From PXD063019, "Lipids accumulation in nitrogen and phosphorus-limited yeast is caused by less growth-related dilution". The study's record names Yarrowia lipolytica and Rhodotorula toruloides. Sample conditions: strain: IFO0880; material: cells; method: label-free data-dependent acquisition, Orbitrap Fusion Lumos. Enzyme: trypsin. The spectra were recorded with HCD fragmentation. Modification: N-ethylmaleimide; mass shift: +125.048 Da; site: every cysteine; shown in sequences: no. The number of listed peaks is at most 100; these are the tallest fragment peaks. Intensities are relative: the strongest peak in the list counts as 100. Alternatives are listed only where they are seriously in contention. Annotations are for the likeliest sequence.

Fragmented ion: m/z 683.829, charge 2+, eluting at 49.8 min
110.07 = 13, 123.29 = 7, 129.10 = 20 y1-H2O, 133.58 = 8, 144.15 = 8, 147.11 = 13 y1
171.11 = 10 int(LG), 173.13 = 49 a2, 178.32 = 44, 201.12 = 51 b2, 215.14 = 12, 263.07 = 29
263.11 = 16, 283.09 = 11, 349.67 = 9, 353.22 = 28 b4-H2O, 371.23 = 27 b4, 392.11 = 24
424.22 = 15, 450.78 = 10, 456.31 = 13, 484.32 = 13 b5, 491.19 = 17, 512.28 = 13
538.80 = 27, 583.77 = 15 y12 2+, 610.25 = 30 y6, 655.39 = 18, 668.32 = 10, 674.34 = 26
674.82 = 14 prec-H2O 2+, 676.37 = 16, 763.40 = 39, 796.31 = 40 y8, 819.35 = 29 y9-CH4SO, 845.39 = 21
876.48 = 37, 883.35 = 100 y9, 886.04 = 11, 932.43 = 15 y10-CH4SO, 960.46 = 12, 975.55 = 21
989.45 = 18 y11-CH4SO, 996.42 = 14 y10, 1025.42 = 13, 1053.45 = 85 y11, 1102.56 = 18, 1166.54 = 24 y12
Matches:
- SLLGLSGEGGDSM[Oxidation]K (99%)
Molecular formula: C55H95N15O23S
Calculated monoisotopic mass: 1365.6446 Da
Bond coverage: 7 of 13
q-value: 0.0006
Precursor neutral mass: 1365.643 Da
Order not fixed by the main ion series: S1-L2, G7-E8, G9-M13